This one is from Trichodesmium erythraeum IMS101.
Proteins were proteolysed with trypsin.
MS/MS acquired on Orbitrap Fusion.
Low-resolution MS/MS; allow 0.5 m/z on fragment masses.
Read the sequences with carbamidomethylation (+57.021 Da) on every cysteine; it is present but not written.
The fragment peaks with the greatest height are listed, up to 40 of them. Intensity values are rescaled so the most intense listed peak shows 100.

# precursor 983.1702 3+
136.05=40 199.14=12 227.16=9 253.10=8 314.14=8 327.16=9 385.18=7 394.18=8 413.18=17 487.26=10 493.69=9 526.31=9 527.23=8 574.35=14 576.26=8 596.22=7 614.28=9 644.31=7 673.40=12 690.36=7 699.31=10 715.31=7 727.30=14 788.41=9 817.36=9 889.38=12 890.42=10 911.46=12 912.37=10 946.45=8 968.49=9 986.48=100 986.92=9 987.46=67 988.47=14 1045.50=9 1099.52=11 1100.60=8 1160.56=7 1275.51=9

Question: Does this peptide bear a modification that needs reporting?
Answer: Modifications to report: none.

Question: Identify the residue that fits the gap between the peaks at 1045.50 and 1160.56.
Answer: They sit 115.06 apart, and that matches aspartate (D) (residue mass 115.03).

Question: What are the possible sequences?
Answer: LLLDAYQEVDNYFTYIPTDVSGGILK
Reliability: 99%

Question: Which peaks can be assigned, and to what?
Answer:
ion	m/z
y5	487.26
y6	574.35
y7	673.40
y8	788.41
y9	889.38
y10	986.48
y10++	493.69
y11	1099.52
b2	227.16
b5	526.31
b7	817.36
b8	946.45
b9	1045.50
b10	1160.56
y4-NH3	413.18
y10-H2O	968.49
a2	199.14
Imm-Y	136.05
y11 isotope	1100.60

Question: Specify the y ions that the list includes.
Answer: y5, y6, y7, y8, y9, y10 and y11.

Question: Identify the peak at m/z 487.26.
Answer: mz=487.26; ion=y5; description=the last 5 residues (GGILK), charge 1+

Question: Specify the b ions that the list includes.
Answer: b2, b5, b7, b8, b9 and b10.